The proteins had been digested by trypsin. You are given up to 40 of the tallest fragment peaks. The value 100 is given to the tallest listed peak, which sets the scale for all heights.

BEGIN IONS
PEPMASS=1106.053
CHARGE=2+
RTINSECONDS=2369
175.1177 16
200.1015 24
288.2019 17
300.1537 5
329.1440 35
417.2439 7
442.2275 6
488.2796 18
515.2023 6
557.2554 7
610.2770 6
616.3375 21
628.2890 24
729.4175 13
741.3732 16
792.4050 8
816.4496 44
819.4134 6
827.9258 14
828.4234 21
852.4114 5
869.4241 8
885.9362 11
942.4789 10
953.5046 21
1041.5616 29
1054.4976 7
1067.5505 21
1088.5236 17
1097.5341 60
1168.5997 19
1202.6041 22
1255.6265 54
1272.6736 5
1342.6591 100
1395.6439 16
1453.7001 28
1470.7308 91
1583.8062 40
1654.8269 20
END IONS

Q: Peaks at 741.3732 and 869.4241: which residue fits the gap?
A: A gap of 128.0509 fits glutamine (Q), residue mass 128.0586.

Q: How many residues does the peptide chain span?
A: 20 amino acid residues.

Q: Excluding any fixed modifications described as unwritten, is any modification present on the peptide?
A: Nope.

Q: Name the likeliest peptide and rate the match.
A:
- AQEIDALQSSTNHSLQAELR - high, 99%

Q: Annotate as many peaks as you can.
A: 175.1177 (y1); 288.2019 (y2); 417.2439 (y3); 488.2796 (y4); 616.3375 (y5); 729.4175 (y6); 816.4496 (y7); 953.5046 (y8); 1067.5505 (y9); 1168.5997 (y10); 1255.6265 (y11); 1342.6591 (y12); 1470.7308 (y13); 1583.8062 (y14); 792.4050 (y14++); 1654.8269 (y15); 827.9258 (y15++); 200.1015 (b2); 329.1440 (b3); 442.2275 (b4); 557.2554 (b5); 628.2890 (b6); 741.3732 (b7); 869.4241 (b8); 1395.6439 (b13); 1453.7001 (y13-NH3); 819.4134 (y15-NH3++); 610.2770 (b6-H2O); 852.4114 (b8-NH3); 1097.5341 (p-NH3++); 300.1537 (internal IDA); 828.4234 (y15++ isotope)

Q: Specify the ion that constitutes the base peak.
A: At m/z 1342.6591: y12, corresponding to the last 12 residues (SSTNHSLQAELR), charge 1+.